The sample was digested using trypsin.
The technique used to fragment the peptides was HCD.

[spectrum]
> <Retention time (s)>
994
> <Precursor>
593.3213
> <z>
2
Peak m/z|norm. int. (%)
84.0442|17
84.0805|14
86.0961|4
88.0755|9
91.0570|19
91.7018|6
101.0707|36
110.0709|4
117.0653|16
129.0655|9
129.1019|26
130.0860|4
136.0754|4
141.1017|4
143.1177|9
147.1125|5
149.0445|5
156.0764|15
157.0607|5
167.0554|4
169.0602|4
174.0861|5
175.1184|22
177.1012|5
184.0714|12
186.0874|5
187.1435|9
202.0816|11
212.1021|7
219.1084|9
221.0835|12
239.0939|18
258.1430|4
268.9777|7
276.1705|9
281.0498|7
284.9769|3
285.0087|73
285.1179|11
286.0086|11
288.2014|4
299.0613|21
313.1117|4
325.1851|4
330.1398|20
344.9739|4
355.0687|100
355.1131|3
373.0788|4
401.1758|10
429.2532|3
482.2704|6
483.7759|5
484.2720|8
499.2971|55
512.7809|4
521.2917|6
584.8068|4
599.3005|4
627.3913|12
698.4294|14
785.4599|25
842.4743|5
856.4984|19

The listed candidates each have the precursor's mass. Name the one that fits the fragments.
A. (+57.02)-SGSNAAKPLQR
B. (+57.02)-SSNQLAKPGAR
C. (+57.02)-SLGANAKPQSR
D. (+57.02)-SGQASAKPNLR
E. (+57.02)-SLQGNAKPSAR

The answer is D. In terms of matched b and y ions, the counts are 3 for A, 2 for B, 3 for C, 11 for D and 3 for E.

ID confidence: 0.85
Ion assignments:
ion	m/z
imm. Q-17	84.04
imm. K-17	84.08
imm. L/I	86.10
imm. Q	101.07
a1	117.07
a2	174.09
y1	175.12
b2-18	184.07
b2	202.08
y2	288.20
b3-17	313.11
internal-PNL	325.19
b3	330.14
b4	401.18
y4-17	482.27
y9-18^2	483.78
y9-17^2	484.27
y4	499.30
y10-17^2	512.78
y10^2	521.29
p-17^2	584.81
y5	627.39
y6	698.43
y7	785.46
y8	856.50